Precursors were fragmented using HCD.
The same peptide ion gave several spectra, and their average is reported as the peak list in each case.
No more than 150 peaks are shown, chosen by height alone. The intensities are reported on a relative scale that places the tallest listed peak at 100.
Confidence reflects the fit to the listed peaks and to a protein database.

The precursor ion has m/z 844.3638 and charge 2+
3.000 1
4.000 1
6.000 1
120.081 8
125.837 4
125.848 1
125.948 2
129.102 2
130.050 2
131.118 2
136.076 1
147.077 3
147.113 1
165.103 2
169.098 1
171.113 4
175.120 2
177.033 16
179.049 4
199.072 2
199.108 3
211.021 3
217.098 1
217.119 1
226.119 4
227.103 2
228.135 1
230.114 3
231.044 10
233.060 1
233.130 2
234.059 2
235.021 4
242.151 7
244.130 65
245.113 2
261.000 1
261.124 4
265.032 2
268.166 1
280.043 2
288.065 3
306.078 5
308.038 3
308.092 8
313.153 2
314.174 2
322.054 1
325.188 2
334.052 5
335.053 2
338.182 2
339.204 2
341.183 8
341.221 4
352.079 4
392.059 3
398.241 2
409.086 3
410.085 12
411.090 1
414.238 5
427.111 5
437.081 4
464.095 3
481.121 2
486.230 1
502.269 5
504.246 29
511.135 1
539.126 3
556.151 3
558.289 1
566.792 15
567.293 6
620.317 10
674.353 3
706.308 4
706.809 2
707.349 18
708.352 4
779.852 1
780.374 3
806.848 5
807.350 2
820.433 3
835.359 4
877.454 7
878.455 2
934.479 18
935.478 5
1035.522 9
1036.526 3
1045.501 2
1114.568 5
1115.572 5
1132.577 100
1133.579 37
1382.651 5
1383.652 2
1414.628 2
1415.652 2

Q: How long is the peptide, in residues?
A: Number of residues: 13.

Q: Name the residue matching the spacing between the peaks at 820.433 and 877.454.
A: The spacing comes out at 57.021. That corresponds to glycine (G), residue mass 57.021.

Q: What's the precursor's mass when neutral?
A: 1686.713 Da, where the mass equals 2 times (m/z − 1.00728).

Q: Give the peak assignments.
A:
175.120,y(1) +R
338.182,y(2) +Y
620.317,y(5) +PAN
707.349,y(6) +S
820.433,y(7) +I
877.454,y(8) +G
934.479,y(9) +G
1035.522,y(10) +T
1132.577,y(11) +P
566.792,y(11)++
556.151,b(2) +FC[+305.0682]
1114.568,y(11)-H2O
835.359,parent-H2O++
228.135,internal GGI
313.153,internal PTGG
120.081,imm(F)
136.076,imm(Y)
567.293,y(11)++ M+1
708.352,y(6) M+1
878.455,y(8) M+1
935.478,y(9) M+1
1036.526,y(10) M+1
1115.572,y(11)-H2O M+1
1133.579,y(11) M+1

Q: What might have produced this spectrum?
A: FC[+305.0682]PTGGISPANYR
Certainty: 0.99